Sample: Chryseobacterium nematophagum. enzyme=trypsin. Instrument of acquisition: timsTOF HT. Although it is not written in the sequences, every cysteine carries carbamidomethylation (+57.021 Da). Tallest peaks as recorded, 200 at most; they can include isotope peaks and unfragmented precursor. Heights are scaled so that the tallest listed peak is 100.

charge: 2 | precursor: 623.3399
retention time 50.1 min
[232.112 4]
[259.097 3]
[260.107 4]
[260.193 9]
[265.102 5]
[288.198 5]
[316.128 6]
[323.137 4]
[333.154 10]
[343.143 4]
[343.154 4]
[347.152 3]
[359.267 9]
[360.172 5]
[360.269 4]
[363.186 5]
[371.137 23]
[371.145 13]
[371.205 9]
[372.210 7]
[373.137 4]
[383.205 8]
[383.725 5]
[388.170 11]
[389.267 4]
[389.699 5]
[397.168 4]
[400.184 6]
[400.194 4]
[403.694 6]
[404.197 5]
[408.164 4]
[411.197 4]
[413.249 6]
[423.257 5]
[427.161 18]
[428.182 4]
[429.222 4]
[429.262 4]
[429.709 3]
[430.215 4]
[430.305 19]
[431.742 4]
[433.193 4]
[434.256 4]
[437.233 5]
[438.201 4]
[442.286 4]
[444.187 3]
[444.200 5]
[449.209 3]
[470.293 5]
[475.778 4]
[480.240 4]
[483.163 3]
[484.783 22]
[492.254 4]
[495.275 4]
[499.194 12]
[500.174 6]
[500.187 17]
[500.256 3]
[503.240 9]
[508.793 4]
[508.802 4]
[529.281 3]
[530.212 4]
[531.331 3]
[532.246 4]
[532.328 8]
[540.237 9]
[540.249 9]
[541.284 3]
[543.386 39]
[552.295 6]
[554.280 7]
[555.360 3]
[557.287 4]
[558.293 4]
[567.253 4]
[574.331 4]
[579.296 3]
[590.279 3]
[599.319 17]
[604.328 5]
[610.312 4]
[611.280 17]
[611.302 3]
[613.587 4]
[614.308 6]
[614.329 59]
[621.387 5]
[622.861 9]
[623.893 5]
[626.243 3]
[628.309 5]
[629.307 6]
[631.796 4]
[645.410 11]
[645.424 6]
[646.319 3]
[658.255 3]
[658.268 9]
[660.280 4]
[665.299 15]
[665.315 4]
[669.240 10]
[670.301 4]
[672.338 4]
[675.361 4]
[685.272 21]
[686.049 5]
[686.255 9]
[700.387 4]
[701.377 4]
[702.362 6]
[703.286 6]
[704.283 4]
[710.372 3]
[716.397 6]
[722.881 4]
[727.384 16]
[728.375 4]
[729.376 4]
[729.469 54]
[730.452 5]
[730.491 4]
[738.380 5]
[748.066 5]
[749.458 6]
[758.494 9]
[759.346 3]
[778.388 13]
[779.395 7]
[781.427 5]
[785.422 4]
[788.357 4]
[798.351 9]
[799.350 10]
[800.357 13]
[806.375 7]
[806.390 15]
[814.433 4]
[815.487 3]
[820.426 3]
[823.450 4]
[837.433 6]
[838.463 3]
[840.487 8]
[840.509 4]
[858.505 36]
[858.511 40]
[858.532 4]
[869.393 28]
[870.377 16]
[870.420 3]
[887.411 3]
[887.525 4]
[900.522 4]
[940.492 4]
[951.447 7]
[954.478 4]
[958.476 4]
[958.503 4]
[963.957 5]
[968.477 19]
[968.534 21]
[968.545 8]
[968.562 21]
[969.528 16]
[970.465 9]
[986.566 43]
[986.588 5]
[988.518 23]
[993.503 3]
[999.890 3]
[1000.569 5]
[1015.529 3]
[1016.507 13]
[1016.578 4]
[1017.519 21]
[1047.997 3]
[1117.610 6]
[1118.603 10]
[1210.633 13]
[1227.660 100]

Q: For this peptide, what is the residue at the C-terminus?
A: Lysine, symbol K.

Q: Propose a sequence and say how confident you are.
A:
* QMQEWLAVLK: 99%

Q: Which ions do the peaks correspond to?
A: 232.112 -> a2, 260.107 -> b2, 260.193 -> y2, 316.128 -> internal EW, 359.267 -> y3, 360.172 -> a3, 360.269 -> y3 13C, 371.137 -> b3-NH3, 388.170 -> b3, 430.305 -> y4, 444.187 -> internal QEW, 484.783 -> y8-H2O++, 499.194 -> b4-H2O, 500.187 -> b4-NH3, 543.386 -> y5, 614.329 -> p-H2O++, 685.272 -> b5-H2O, 686.255 -> b5-NH3, 703.286 -> b5, 704.283 -> b5 13C, 729.469 -> y6, 798.351 -> b6-H2O, 799.350 -> b6-NH3, 840.487 -> y7-H2O, 858.511 -> y7, 869.393 -> b7-H2O, 870.377 -> b7-NH3, 887.411 -> b7, 968.477 -> b8-H2O, 968.562 -> y8-H2O, 986.566 -> y8, 1117.610 -> y9

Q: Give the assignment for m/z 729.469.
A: m/z 729.469 is due to y6, that is, the last 6 residues (WLAVLK), charge 1+.